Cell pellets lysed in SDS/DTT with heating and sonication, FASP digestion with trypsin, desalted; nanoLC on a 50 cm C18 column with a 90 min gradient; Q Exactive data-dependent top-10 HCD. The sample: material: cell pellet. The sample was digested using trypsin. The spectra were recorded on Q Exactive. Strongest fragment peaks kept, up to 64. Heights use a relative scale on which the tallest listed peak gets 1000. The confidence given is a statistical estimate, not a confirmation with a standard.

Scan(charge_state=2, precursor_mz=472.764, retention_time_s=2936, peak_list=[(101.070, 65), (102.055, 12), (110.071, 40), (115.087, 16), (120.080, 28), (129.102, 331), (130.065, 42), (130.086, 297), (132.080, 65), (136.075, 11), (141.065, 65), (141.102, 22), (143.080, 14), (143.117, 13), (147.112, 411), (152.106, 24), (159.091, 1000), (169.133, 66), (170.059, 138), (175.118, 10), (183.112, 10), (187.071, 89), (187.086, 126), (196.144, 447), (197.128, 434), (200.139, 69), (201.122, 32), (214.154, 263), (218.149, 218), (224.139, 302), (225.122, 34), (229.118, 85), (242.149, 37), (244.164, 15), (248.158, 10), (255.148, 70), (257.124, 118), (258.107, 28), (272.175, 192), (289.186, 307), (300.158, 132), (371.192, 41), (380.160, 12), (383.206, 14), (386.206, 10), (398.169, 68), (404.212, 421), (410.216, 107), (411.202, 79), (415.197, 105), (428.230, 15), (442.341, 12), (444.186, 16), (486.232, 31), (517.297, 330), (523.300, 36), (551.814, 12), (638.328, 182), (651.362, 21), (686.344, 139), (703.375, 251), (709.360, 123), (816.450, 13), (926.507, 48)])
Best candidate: QLWIDAAK
Confidence in the match: 99%
PTMs: none
Share of listed intensity explained: 70%
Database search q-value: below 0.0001
From protein: CTP synthase (pyrG, A0AA87NRH1)
Position in protein: 328-335
Neutral mass: 943.513 Da
Order not fixed by the main ion series: Q1-L2
Peaks accounted for:
a1 101.07
int. AA-CO 115.09
y1-H2O 129.10
y1-NH3 130.09
int. AA 143.08
y1 147.11
imm. W 159.09
int. DA 187.07
y2-H2O 200.14
y2-NH3 201.12
a2 214.15
y2 218.15
b2-H2O 224.14
b2-NH3 225.12
int. ID 229.12
b2 242.15
int. DAA 258.11
y3 289.19
int. IDAA 371.19
y4-H2O 386.21
y4 404.21
b3-H2O 410.22
b3-NH3 411.20
int. WID 415.20
b3 428.23
int. WIDA 486.23
y5 517.30
b4-H2O 523.30
b5-H2O 638.33
y6-NH3 686.34
y6 703.38
b6-H2O 709.36